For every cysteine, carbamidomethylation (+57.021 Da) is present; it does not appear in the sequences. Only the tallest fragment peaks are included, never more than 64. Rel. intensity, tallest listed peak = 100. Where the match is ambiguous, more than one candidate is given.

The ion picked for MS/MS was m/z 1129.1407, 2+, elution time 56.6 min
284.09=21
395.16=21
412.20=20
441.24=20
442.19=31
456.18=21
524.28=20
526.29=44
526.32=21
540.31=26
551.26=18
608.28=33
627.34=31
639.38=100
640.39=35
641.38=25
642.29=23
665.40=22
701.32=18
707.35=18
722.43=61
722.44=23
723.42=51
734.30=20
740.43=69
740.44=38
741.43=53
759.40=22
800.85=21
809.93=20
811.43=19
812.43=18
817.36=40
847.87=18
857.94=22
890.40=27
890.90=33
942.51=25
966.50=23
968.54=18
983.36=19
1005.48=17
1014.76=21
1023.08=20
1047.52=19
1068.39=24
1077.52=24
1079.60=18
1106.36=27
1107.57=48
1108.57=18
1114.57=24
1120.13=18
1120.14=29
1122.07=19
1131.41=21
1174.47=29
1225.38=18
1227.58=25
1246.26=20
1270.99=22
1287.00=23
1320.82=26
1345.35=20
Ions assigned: [(639.38, "b6"), (740.43, "b7"), (722.43, "b7-H2O"), (1107.57, "y11"), (640.39, "b6 iso1"), (608.28, "y6"), (1120.14, "precursor-H2O^2"), (1320.82, "b13"), (540.31, "b5"), (966.50, "y19^2"), (759.40, "y15^2"), (395.16, "y3"), (809.93, "y16^2"), (1023.08, "y20^2"), (551.26, "y5"), (1079.60, "y21^2"), (707.35, "y7"), (1108.57, "y11 iso1")]
Possible peptides:
1) VLLVDVTPLSLGIETVGGVM(ox)TK [99%]
Calculated mass: 2256.2651 Da | Precursor error: +0.8 ppm | Share of listed intensity explained: 35% | Bond coverage: 12 of 21 | Observed mass: 2256.267 Da | Residues whose order the peaks leave open: V4-D5, P8-L11, G12-I13, E14-T15, G18-V19, M20-K22

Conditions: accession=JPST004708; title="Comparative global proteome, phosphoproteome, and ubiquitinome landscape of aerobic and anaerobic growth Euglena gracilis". Material from Euglena gracilis was analysed. Enzyme used for proteolysis: trypsin. Fragment masses are of low resolution, good to about 0.5 m/z.